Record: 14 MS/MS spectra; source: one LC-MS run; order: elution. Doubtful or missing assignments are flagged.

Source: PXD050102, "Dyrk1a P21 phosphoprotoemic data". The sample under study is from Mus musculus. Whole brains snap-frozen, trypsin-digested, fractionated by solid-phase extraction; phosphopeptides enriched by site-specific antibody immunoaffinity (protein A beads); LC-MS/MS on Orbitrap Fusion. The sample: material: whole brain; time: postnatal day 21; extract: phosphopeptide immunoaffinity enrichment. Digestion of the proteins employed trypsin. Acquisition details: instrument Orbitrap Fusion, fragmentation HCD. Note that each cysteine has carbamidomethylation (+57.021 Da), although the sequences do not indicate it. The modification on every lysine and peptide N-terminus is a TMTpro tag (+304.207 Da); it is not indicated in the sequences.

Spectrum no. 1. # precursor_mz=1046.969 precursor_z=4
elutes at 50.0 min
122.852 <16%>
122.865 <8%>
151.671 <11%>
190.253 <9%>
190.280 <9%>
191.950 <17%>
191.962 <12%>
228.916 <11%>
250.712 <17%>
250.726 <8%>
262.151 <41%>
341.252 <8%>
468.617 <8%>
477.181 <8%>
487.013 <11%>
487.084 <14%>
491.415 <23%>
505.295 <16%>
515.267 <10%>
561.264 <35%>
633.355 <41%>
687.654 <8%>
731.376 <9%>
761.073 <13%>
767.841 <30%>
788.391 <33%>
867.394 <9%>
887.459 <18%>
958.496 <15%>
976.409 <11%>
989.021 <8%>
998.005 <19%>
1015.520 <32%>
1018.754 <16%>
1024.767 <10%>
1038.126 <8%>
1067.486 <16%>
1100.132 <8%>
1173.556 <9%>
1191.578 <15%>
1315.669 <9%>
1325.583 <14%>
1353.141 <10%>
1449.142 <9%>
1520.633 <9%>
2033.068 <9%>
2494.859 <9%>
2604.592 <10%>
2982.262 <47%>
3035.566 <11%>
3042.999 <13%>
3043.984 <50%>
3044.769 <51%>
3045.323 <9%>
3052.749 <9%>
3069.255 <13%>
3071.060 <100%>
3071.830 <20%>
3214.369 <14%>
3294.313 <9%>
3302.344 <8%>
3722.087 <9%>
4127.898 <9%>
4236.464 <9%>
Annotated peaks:
y2	262.151
b2	505.295
y5	561.264
b3	633.355
y7	731.376
y8	788.391
b13(2+)	867.394
y9	887.459
y10	958.496
y11	1015.520
y15	1315.669
Likeliest peptide: AEQPT[+79.9663]ESGSPEVHCGERSSSEAGDGSGVGAVGGIPSDSR at M+1, uncertain; alternatively AEQPTESGSPEVHCGERSSS[+79.9663]EAGDGSGVGAVGGIPSDSR at M+1, outside chance; alternatively AEQPTESGSPEVHCGERS[+79.9663]SSEAGDGSGVGAVGGIPSDSR at M+1, outside chance; alternatively AEQPTESGSPEVHCGERSS[+79.9663]SEAGDGSGVGAVGGIPSDSR at M+1, outside chance

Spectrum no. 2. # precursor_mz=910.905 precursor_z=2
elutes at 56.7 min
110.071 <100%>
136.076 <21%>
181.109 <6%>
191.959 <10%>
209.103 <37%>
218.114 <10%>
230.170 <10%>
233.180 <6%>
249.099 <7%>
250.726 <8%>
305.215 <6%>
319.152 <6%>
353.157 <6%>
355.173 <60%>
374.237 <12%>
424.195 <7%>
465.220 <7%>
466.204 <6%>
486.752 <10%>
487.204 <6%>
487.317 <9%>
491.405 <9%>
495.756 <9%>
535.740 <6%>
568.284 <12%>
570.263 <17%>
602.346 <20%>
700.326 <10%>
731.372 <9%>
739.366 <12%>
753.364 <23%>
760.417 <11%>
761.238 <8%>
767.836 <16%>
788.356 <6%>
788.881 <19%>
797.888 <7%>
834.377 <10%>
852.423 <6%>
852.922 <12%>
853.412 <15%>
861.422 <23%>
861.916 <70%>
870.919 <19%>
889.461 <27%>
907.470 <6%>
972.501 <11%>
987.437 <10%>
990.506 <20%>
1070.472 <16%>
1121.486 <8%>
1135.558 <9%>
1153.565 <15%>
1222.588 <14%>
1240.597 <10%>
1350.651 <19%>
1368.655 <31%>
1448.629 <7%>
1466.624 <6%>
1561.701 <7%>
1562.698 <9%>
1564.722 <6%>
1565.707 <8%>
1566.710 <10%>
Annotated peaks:
H immonium	110.071
Y immonium	136.076
int(HA-CO)	181.109
int(HA)	209.103
y2	218.114
intact tag	305.215
int(SQH)	353.157
y3	355.173
int(SQHA)	424.195
y4-H2O	465.220
y4-NH3	466.204
b2-H3PO4	487.317
y5	570.263
b3-H3PO4	602.346
b3	700.326
b11-H3PO4(2+)	753.364
b5-H3PO4	760.417
b12-H3PO4(2+)	788.881
y7	834.377
precursor-H3PO4(2+)	861.916
b6-H3PO4	889.461
b6	987.437
b7-H3PO4	990.506
b7-H2O	1070.472
y10	1121.486
b8-H3PO4	1153.565
b9-H3PO4	1240.597
b10-H3PO4	1368.655
b10-H2O	1448.629
Likeliest peptide: S[+79.9663]LDSAETYSQHAQ, secure
Modifications: phosphorylation on S1; Order not shown by the fragments: S1-D3, S4-E6, T7-Y8, S9-Q10, A12-Q13

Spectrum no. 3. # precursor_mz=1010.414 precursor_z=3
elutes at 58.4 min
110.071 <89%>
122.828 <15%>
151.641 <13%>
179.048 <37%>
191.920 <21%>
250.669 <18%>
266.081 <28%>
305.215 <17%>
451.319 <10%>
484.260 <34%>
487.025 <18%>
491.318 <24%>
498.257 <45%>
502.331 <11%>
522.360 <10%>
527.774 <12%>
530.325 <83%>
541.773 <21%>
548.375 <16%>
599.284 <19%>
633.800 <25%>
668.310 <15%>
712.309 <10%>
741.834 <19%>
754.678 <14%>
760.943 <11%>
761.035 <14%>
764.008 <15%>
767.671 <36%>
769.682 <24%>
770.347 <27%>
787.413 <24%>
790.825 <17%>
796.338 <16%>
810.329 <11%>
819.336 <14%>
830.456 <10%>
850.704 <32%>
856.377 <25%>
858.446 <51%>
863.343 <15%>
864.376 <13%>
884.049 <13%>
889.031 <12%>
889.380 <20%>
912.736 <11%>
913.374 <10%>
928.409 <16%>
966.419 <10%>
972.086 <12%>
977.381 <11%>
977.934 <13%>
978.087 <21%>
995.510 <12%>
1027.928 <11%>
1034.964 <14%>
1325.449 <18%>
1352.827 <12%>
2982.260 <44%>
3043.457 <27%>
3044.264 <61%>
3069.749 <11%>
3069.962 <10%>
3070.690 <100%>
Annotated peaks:
H immonium	110.071
y1	179.048
y2	266.081
intact tag	305.215
b6(2+)	498.257
a2	502.331
b2	530.325
b7(2+)	541.773
b8(2+)	599.284
b9-H3PO4(2+)	633.800
b11-H3PO4(2+)	741.834
b12-H3PO4(2+)	770.347
b4	787.413
b11(2+)	790.825
b12-H2O(2+)	810.329
b12(2+)	819.336
a5	830.456
b5	858.446
y7	863.343
b14-H3PO4(2+)	864.376
b14(2+)	913.374
b15-H3PO4(2+)	928.409
y8	977.381
b16-H3PO4(2+)	977.934
b6	995.510
b17-H3PO4(2+)	1034.964
Likeliest peptide: PQPCAHSDS[+79.9663]SEGMGQVNHTMEVSC, probable; alternatively PQPCAHSDSS[+79.9663]EGMGQVNHTMEVSC, outside chance
Modifications: phosphorylation on S9; Order not shown by the fragments: P1-Q2, P3-C4, S9-E11, M13-G14, Q15-V16, H18-V22

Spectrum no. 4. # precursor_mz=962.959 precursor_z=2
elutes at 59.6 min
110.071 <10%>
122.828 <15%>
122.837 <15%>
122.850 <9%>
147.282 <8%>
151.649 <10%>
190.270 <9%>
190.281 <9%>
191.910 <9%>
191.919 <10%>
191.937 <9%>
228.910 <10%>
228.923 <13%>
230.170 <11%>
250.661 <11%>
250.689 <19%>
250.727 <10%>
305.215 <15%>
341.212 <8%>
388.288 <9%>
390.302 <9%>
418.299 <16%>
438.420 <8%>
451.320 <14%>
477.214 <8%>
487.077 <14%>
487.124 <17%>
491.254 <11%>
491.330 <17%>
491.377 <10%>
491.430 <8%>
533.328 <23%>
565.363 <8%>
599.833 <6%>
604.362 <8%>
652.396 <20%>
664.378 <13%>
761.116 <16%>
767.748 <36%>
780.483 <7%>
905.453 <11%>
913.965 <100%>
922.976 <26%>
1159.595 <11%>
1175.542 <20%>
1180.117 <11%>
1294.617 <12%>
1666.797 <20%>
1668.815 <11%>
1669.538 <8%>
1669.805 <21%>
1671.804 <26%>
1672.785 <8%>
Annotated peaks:
intact tag	305.215
a1	390.302
b1	418.299
y1	451.320
b2	533.328
y2	565.363
b3	604.362
y3	652.396
precursor-H3PO4(2+)	913.965
b8-H3PO4	1175.542
y9-H3PO4	1294.617
Likeliest peptide: LDAS[+79.9663]EEEDSNK, secure
Modifications: phosphorylation on S4; Order not shown by the fragments: S4-D8

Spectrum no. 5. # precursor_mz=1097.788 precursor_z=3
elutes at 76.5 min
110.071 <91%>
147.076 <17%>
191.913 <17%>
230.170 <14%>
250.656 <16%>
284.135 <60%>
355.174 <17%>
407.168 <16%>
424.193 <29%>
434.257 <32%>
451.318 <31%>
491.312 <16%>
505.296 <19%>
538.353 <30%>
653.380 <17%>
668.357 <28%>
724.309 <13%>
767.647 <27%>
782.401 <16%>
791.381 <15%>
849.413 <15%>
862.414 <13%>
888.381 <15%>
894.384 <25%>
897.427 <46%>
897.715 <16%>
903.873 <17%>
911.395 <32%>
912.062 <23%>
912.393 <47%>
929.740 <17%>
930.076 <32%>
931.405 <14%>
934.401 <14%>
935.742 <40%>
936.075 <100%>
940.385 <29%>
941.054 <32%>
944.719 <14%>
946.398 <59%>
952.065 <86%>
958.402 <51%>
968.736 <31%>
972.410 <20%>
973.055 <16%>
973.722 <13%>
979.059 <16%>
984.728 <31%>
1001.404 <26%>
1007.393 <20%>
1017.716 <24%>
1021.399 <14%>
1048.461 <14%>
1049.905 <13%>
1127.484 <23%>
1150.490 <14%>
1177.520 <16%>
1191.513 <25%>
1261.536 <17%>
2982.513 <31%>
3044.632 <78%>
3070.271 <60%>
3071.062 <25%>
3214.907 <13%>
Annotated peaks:
H immonium	110.071
Likeliest peptide: MSTSGCLNNRMVECS[+79.9663]GHGRCYCNR at M+1, outside chance; alternatively EMDGMDSGGVY[+79.9663]ASPTCSNMADHALSFR at M+1, outside chance; alternatively EMDGMDS[+79.9663]GGVYASPTCSNMADHALSFR at M+1, outside chance

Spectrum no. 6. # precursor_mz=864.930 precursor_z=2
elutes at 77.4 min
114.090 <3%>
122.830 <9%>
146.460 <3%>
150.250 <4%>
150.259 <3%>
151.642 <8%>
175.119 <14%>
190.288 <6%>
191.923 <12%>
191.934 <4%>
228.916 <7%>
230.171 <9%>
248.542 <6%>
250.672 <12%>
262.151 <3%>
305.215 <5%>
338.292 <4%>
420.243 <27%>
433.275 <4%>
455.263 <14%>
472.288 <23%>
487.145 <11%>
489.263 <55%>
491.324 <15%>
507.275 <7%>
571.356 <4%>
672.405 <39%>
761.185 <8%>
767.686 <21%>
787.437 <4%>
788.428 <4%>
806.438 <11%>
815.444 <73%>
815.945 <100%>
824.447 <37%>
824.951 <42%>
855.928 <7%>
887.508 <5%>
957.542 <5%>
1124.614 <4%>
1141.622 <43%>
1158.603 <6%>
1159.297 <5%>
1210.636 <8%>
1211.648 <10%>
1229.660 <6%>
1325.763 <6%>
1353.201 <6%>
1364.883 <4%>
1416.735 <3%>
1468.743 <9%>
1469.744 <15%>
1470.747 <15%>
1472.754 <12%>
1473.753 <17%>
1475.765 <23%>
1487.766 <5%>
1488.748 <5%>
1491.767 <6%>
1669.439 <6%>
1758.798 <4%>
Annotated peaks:
y1	175.119
y2	262.151
intact tag	305.215
b1	420.243
y4-NH3	455.263
y4	472.288
b2-H3PO4	489.263
y5	571.356
y6	672.405
y7	787.437
precursor-H3PO4(2+)	815.444
precursor-H3PO4(2+) isotope	815.945
precursor-NH3(2+)	855.928
y9	957.542
y11	1141.622
b9-H3PO4	1158.603
y12-H3PO4	1210.636
y12-H3PO4 isotope	1211.648
Likeliest peptide: DS[+79.9663]PSAVDTVPLSR at M+1, secure
Modifications: phosphorylation on S2; Order not shown by the fragments: P3-S4, A5-V6, P10-L11

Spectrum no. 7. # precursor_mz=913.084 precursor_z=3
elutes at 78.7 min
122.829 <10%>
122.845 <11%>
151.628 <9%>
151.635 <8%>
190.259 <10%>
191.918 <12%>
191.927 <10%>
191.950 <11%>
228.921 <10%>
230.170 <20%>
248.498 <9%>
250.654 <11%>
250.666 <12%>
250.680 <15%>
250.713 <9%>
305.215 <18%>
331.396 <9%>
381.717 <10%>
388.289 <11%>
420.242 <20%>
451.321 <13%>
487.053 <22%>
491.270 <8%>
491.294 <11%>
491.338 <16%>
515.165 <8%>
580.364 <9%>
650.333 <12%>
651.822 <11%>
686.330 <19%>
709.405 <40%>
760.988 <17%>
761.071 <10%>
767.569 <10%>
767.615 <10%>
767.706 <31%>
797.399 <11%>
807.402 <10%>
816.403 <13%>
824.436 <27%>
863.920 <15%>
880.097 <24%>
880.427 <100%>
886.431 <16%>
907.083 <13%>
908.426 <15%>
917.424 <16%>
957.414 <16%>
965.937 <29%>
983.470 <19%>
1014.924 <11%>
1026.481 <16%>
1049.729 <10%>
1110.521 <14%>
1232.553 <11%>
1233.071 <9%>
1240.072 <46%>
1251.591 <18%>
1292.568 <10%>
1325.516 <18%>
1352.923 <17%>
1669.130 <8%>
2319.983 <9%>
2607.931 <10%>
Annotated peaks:
intact tag	305.215
b1	420.242
y1	451.321
y2	580.364
b3	650.333
b8(2+)	651.822
b9-H2O(2+)	686.330
y3	709.405
b4	797.399
y4-NH3	807.402
b11(2+)	816.403
y4	824.436
precursor-H3PO4(3+)	880.427
precursor-H2O(3+)	907.083
b13-H3PO4(2+)	908.426
b13(2+)	957.414
b14-H3PO4(2+)	965.937
b6	983.470
b14(2+)	1014.924
y16-H3PO4(2+)	1110.521
Likeliest peptide: DETFGEYRSLES[+79.9663]DN[+0.9840]EEK, probable
Modifications: phosphorylation on S12 and deamidation on N14; Order not shown by the fragments: E2-T3, G5-E6, Y7-R8, S9-E11, S12-D13

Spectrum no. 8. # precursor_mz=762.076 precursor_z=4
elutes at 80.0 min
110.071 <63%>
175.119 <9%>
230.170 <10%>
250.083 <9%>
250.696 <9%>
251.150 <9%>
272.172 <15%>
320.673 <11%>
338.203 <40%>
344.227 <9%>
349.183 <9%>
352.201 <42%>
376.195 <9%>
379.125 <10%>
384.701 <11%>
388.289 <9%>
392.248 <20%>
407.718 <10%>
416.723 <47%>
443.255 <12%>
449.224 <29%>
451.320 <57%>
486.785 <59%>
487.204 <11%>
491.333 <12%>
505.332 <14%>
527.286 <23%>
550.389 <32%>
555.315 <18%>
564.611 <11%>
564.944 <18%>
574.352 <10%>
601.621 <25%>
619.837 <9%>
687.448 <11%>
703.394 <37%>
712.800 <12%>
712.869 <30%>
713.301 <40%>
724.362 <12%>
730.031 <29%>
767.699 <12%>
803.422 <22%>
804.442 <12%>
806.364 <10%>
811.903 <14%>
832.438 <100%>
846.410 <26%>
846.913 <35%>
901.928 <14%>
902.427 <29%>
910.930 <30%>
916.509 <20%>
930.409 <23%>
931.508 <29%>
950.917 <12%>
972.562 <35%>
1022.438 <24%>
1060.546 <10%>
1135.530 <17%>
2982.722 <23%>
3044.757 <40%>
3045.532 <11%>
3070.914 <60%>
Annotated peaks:
H immonium	110.071
y3(2+)	344.227
b1	392.248
y1	451.320
y6(2+)	486.785
int(EEVE)	487.204
b2	505.332
y2	550.389
y7(2+)	555.315
b3-H3PO4	574.352
y8(2+)	619.837
y3	687.448
b4-H3PO4	703.394
y10(2+)	712.869
y12-H3PO4(2+)	811.903
b5-H3PO4	832.438
b5	930.409
b6-H3PO4	931.508
y6	972.562
b7-H3PO4	1060.546
Likeliest peptide: SLS[+79.9663]EEVES[+79.9663]S[+79.9663]EGEEHPGMHVK, secure
Modifications: phosphorylation on S3, phosphorylation on S8 and phosphorylation on S9; Order not shown by the fragments: S3-E5, V6-E10, G11-E12, P15-M17

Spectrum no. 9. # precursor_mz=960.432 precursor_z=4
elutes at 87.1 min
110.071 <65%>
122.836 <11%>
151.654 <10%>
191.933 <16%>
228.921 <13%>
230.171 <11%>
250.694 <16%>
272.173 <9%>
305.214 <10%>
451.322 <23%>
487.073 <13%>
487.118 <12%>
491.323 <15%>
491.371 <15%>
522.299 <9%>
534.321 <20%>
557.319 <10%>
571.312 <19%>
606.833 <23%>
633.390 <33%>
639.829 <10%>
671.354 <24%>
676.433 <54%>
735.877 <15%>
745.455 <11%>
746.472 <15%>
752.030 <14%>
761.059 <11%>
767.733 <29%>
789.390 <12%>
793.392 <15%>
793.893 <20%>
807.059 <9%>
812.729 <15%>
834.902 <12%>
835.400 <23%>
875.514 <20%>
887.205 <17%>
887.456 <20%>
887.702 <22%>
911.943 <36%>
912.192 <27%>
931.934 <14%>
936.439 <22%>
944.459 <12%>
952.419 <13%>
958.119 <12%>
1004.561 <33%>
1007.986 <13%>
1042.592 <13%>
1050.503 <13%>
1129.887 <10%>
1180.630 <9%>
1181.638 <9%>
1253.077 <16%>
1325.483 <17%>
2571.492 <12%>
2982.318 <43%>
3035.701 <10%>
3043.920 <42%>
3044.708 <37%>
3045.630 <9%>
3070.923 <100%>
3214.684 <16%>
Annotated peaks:
H immonium	110.071
intact tag	305.214
y1	451.322
b3	534.321
b8(2+)	571.312
b9(2+)	606.833
b4	633.390
y3	676.433
y4-H3PO4	745.455
b5	746.472
b13-NH3(2+)	834.902
b13-NH3(2+) isotope	835.400
b6	875.514
b7	1004.561
y7-H3PO4	1042.592
Likeliest peptide: SAAVLEEHAQEDTAQETHLS[+79.9663]S[+79.9663]PAES[+79.9663]PQK, uncertain; alternatively SAAVLEEHAQEDTAQET[+79.9663]HLSS[+79.9663]PAES[+79.9663]PQK, outside chance; alternatively SAAVLEEHAQEDT[+79.9663]AQETHLSS[+79.9663]PAES[+79.9663]PQK, outside chance; alternatively SAAVLEEHAQEDT[+79.9663]AQETHLS[+79.9663]SPAES[+79.9663]PQK, outside chance

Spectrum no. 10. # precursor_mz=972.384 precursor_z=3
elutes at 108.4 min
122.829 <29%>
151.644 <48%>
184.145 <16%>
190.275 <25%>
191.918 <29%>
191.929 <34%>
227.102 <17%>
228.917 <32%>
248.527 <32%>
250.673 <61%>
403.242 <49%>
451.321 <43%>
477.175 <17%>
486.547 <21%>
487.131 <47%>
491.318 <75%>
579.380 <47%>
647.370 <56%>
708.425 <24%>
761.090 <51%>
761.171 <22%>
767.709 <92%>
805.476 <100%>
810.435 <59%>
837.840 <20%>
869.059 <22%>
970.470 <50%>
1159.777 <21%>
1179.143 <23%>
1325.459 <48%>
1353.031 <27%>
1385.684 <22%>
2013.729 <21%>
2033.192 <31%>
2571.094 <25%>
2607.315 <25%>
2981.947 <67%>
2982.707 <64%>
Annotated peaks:
y4(2+)	403.242
y1	451.321
y2	579.380
b4	647.370
y3	708.425
y4	805.476
b5	810.435
b6	970.470
Likeliest peptide: SSPAYCTS[+79.9663]S[+79.9663]S[+79.9663]DIT[+79.9663]EPEQK, uncertain; alternatively SSPAYCT[+79.9663]S[+79.9663]SS[+79.9663]DIT[+79.9663]EPEQK, outside chance; alternatively SSPAYCT[+79.9663]S[+79.9663]S[+79.9663]SDIT[+79.9663]EPEQK, outside chance; alternatively SSPAYCT[+79.9663]SS[+79.9663]S[+79.9663]DIT[+79.9663]EPEQK, outside chance

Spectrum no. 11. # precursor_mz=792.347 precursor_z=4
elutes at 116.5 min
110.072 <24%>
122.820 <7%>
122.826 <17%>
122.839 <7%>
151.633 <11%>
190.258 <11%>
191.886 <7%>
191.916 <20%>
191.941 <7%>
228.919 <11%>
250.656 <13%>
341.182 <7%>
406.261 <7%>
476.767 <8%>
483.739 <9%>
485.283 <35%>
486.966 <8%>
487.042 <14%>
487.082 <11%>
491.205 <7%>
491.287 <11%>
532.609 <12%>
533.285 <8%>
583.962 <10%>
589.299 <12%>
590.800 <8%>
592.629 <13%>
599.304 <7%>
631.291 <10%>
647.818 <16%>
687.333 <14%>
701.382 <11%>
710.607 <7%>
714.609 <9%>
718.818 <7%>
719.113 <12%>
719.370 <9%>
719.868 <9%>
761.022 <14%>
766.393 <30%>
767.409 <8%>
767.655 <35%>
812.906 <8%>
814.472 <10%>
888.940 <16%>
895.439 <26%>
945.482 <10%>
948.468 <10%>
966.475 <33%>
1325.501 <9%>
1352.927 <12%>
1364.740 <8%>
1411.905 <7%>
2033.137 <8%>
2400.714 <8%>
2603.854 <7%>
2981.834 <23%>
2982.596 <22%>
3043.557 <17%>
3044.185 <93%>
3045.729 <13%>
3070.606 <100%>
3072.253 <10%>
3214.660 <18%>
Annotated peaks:
H immonium	110.072
b1	406.261
y9(2+)	483.739
y4	485.283
b7-H3PO4(2+)	533.285
b8-H3PO4(2+)	590.800
b9-H3PO4(2+)	647.818
b4-H3PO4	701.382
y7	766.393
b5-H3PO4	814.472
y8	895.439
y9-H2O	948.468
y9	966.475
Likeliest peptide: TPS[+79.9663]ELHNDNFSLS[+79.9663]T[+79.9663]IAEGSHPNVR, uncertain; alternatively TPS[+79.9663]ELHNDNFS[+79.9663]LST[+79.9663]IAEGSHPNVR, outside chance; alternatively TPS[+79.9663]ELHNDNFS[+79.9663]LS[+79.9663]TIAEGSHPNVR, outside chance

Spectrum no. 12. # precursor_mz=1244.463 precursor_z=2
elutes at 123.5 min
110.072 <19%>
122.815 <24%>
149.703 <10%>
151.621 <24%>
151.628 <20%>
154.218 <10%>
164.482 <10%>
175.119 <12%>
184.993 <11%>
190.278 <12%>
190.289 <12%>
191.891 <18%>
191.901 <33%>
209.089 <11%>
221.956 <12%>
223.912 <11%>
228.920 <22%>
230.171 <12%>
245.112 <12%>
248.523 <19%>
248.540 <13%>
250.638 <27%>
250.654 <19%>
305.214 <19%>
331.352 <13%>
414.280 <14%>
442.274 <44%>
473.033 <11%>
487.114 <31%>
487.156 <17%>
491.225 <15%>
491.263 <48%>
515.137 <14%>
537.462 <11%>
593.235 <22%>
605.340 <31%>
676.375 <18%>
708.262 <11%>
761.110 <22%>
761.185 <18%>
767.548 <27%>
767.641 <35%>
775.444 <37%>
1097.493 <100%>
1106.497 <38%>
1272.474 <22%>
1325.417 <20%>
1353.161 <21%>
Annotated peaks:
H immonium	110.072
y1	175.119
intact tag	305.214
a1	414.280
b1	442.274
y4	593.235
b2	605.340
b3	676.375
y5	708.262
b4	775.444
Likeliest peptide: HYAVFLS[+79.9663]EDS[+79.9663]S[+79.9663]DEECR, favoured

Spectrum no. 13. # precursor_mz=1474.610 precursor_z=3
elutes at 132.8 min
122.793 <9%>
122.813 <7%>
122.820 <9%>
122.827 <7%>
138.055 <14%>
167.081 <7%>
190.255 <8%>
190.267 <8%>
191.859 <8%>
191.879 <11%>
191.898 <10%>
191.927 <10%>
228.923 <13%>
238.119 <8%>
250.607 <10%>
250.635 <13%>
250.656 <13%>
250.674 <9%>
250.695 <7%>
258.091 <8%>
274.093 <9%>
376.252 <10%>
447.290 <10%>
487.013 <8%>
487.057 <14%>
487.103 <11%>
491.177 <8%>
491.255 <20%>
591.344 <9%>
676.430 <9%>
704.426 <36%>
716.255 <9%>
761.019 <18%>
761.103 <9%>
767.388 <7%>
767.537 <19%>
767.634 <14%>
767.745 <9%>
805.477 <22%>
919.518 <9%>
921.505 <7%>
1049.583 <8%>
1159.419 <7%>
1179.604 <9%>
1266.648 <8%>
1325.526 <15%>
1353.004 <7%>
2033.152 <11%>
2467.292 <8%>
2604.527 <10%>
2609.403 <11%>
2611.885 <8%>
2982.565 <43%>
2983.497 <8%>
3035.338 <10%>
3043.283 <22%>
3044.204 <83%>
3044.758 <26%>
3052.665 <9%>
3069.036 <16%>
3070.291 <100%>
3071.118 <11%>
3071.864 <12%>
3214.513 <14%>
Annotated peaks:
b1	376.252
b2	447.290
b4	591.344
a5	676.430
b5	704.426
b6	805.477
b7	919.518
Likeliest peptide: AASGITNQMSIDELS[+79.9663]PCEEEAPSS[+79.9663]PAEDEHNQNGNLD at M+1, outside chance; alternatively AASGITNQMS[+79.9663]IDELSPCEEEAPSS[+79.9663]PAEDEHNQNGNLD at M+1, outside chance; alternatively AASGITNQMSIDELS[+79.9663]PCEEEAPS[+79.9663]SPAEDEHNQNGNLD at M+1, outside chance; alternatively AASGITNQMSIDELSPCEEEAPS[+79.9663]S[+79.9663]PAEDEHNQNGNLD at M+1, outside chance

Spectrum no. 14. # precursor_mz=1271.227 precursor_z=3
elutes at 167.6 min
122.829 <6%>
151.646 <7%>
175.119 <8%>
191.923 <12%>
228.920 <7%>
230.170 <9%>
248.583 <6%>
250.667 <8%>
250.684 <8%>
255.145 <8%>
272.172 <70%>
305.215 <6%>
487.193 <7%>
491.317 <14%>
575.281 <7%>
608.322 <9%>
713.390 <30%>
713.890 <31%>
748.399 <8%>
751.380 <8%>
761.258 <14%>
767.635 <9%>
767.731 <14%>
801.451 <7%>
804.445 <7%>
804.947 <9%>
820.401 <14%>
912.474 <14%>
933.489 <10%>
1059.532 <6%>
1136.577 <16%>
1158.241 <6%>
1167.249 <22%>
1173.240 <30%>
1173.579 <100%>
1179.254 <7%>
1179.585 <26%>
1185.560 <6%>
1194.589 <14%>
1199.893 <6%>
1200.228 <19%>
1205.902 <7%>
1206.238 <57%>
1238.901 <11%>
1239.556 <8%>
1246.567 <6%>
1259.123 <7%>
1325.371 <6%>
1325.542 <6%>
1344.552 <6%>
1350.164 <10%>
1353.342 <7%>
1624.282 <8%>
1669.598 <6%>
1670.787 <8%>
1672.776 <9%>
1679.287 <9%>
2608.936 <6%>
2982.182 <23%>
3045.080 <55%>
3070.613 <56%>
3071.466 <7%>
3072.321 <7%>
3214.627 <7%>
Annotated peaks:
y1	175.119
y2-NH3	255.145
y2	272.172
intact tag	305.215
y5	575.281
y10(2+)	608.322
y12(2+)	713.390
y12(2+) isotope	713.890
b4	751.380
y7	801.451
y14-H3PO4(2+)	804.445
y14-H3PO4(2+) isotope	804.947
b5-H3PO4	820.401
y8-H2O	912.474
b6-H3PO4	933.489
y9	1059.532
y20-H3PO4(2+)	1136.577
y20(2+)	1185.560
b9-H3PO4	1344.552
Likeliest peptide: STEES[+79.9663]LS[+79.9663]EDAFTESELS[+79.9663]PIREELLSSEPR, probable
Modifications: phosphorylation on S5, phosphorylation on S7 and phosphorylation on S17; Order not shown by the fragments: S1-E4, S5-D9, A10-S17, P18-I19, S25-E27